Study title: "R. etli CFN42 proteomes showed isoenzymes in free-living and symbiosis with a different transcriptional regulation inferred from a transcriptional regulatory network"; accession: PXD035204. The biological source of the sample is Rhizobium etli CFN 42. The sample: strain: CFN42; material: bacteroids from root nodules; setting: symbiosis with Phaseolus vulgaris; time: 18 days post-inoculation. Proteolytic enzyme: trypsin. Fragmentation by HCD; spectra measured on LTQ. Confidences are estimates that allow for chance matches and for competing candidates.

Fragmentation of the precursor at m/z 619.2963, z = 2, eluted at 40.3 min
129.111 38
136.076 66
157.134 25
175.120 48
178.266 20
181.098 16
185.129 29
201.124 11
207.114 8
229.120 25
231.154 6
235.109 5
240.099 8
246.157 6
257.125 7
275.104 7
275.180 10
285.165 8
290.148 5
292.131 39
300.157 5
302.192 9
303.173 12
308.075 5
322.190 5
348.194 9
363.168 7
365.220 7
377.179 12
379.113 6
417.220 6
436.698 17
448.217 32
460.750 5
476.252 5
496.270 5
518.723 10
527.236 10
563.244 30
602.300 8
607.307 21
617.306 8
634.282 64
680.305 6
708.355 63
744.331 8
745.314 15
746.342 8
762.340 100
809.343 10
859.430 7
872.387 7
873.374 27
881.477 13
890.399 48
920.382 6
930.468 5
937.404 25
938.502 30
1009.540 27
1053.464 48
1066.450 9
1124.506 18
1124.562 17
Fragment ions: {"y(1)": 175.120, "y(2)": 290.148, "y(3)": 377.179, "y(4)": 448.217, "y(5)": 563.244, "y(6)": 634.282, "y(7)": 762.340, "y(8)": 890.399, "y(9)": 1053.464, "y(9)++": 527.236, "y(10)": 1124.506, "b(2)": 185.129, "b(3)": 348.194, "b(4)": 476.252, "y(7)-H2O": 744.331, "y(7)-NH3": 745.314, "y(8)-H2O": 872.387, "y(8)-NH3": 873.374, "y(8)-H2O++": 436.698, "y(9)-NH3++": 518.723, "a(2)": 157.134, "internal-AY-CO": 207.114, "internal-AY": 235.109, "internal-QQ": 257.125, "internal-YQ": 292.131, "internal-AYQ": 363.168, "imm Y": 136.076}
Peptide matches: {"IAYQQADASDR": "99%"}
Mods: none; Formula: C51H80N16O20; Theoretical neutral mass: 1236.5735 Da; Bonds covered: 10 of 10; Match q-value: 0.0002; Protein: Multidrug ABC transporter, ATP-binding and permease protein (RHE_PE00035, Q2K030); Position in protein: 760-770; Neutral mass: 1236.578 Da; Order not shown by the fragments: none